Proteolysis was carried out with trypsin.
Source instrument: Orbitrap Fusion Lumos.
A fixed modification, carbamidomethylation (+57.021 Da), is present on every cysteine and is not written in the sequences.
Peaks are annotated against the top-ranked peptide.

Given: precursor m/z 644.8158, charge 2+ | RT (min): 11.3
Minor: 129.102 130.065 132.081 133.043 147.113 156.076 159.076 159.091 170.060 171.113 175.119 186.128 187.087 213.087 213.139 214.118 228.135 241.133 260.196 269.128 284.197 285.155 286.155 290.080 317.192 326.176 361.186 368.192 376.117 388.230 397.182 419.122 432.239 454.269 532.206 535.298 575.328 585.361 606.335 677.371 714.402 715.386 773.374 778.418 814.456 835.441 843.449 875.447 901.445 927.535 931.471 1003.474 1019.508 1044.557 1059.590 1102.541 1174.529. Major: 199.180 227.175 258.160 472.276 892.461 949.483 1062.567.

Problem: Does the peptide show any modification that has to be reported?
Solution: Nope.

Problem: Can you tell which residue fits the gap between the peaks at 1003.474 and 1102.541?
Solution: They sit 99.067 apart, and that matches valine (V) (residue mass 99.068).

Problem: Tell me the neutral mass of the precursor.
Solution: Taking the proton mass 1.00728 off the m/z and then multiplying by 2 gives 1287.617 Da.

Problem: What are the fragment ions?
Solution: 147.113 y1 +K, 260.196 y2 +L, 472.276 y4 +PD, 585.361 y5 +I, 714.402 y6 +E, 843.449 y7 +E, 1003.474 y8 +C, 1102.541 y9 +V, 286.155 b2 +WV, 129.102 y1-H2O, 454.269 y4-H2O, 258.160 a2, 133.043 immonium C(cam), 159.091 immonium W

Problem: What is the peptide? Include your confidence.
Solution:
1) WVCEEIPDLK, probability 0.99

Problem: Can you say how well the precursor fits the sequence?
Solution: +0.1 ppm, based on a calculated m/z of 644.8157.

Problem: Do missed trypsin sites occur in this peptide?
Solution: The peptide contains none.